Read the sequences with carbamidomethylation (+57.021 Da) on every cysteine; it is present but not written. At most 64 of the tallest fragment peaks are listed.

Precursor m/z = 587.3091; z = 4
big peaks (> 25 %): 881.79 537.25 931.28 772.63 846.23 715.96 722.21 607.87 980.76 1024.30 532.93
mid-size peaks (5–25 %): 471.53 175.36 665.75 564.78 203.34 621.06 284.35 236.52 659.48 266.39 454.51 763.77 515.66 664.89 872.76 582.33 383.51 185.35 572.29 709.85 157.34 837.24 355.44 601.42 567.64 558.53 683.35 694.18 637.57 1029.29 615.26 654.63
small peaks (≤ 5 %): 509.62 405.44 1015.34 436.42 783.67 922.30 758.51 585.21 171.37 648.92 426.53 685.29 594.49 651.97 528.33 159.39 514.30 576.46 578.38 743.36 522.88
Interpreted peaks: y1+ +R at 175.36 | y4+ +PAK at 471.53 | y4++ at 236.52 | y6+ +GM at 659.48 | y7+ +V at 758.51 | y8++ +L at 436.42 | y12++ at 664.89 | y13++ +N at 722.21 | y14++ +T at 772.63 | y14+++ at 515.66 | y15++ +F at 846.23 | y15+++ at 564.78 | y16++ +A at 881.79 | y17++ +V at 931.28 | y18++ +V at 980.76 | y19++ +S at 1024.30 | b2+ +TT at 203.34 | y1-H2O+ at 157.34 | y4-NH3+ at 454.51 | y14-H2O++ at 763.77 | y15-H2O++ at 837.24 | b2-H2O+ at 185.35
Peptide call: TTPSVVAFTNDGERLVGMPAKR (99%)
Modifications: none; Elemental formula: C101H168N30O32S; Monoisotopic mass: 2345.2162 Da; Bonds covered: 14 of 21; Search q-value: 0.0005; Protein's organism: Pogona vitticeps; Stretches of unproven order: D11-R14, G17-M18, P19-K21

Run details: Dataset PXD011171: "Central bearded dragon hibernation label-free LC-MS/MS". Sample: Pogona vitticeps. Protein cleavage by trypsin. The peptides were measured on Orbitrap Fusion Lumos. Fragment tolerance: 0.5 m/z.